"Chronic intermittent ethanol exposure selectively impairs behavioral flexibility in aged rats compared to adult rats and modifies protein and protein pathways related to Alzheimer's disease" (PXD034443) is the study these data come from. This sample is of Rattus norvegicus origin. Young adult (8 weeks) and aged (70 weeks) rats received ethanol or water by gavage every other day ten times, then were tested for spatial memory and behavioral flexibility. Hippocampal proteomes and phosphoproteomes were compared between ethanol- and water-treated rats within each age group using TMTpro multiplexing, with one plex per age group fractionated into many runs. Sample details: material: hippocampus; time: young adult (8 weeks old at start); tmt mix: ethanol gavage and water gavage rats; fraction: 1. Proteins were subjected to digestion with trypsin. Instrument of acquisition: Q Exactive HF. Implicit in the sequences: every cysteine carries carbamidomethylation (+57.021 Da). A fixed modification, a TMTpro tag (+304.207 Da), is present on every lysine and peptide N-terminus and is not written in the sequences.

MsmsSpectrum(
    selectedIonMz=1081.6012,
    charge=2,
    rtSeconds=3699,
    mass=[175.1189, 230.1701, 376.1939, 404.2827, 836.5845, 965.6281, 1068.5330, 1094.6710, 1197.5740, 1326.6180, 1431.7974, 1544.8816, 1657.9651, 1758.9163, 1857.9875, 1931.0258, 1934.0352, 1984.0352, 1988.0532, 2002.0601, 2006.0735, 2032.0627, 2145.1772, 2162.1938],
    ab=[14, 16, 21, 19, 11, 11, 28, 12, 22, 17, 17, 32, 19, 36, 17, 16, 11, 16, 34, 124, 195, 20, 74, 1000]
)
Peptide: VKEESSYLLESNR
P(correct): 0.99
Other contenders: none
Chemical formula: C82[13C]14H158N20[15N]4O31
Precursor error: +0.1 ppm
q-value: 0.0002
Protein's organism: Rattus norvegicus
Stretches of unproven order: S5-Y7, S11-N12
Ions assigned: y(1) +R = 175.1189, y(3) +SN = 376.1939, y(9) = 1068.5330, y(10) +E = 1197.5740, y(11) +E = 1326.6180, y(12) +K = 1758.9163, b(1) +V = 404.2827, b(2) +K = 836.5845, b(3) +E = 965.6281, b(4) +E = 1094.6710, b(7) +SSY = 1431.7974, b(8) +L = 1544.8816, b(9) +L = 1657.9651, p = 2162.1938